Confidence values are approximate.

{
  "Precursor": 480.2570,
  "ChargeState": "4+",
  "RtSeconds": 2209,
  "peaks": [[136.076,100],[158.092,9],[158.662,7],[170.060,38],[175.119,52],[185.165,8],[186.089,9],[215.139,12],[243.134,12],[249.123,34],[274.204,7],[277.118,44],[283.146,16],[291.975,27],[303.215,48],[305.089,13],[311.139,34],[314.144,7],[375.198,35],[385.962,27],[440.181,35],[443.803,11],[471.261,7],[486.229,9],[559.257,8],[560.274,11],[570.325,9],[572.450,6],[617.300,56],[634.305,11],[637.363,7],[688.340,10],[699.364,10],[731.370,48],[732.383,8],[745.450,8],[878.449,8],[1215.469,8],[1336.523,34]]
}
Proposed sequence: NKIDVEVIEFPTDDKR (confidence 99%)
Backbone bonds with an ion: 8 of 15 | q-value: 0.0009 | Protein match: Carbamoyl phosphate synthase arginine-specific large chain, mitochondrial (SMACR_04331, A0A8S9A1H8) | Position in protein: 1033-1048 | Organism: Sordaria macrospora | Precursor neutral mass: 1916.999 Da | Order taken from the database: N1-D4, V7-E9, T12-D14
Identified fragments:
  617.300 y5-NH3
  175.119 y1
  731.370 y6
  303.215 y2
  634.305 y5
  699.364 b6
  158.092 y1-NH3
  570.325 b5
  878.449 y7
  471.261 b4

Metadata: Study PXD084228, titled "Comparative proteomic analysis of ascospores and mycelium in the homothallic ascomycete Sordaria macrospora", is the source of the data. The sample derives from Sordaria macrospora. Digestion enzyme: trypsin. Spectra from Q Exactive HF, fragmentation method HCD.